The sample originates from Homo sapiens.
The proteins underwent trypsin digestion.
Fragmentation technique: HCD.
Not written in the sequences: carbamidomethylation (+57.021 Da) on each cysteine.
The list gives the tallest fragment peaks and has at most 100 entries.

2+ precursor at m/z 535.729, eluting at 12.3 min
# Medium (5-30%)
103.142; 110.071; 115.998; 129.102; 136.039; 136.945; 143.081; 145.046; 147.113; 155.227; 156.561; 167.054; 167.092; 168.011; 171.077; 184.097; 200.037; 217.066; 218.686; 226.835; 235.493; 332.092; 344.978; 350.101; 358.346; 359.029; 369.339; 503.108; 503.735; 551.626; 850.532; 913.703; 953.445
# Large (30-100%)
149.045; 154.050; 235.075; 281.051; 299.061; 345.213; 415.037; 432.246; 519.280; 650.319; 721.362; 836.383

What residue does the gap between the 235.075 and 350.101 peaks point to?
gap=115.026; residue=aspartate (D); residue mass=115.027

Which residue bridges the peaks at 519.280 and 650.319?
Subtraction gives 131.039, which matches the residue mass of methionine (M) (131.040).

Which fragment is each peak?
y1 (147.113); y3 (345.213); y4 (432.246); y5 (519.280); y6 (650.319); y7 (721.362); y8 (836.383); b2 (235.075); b3 (350.101); y1-H2O (129.102); b2-CH4SO (171.077); b2-H2O (217.066); b3-H2O (332.092)

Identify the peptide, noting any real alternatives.
SM(+15.99)DAMSSPTK (99%)

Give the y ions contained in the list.
y1, y3, y4, y5, y6, y7 and y8.

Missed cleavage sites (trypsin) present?
None were missed.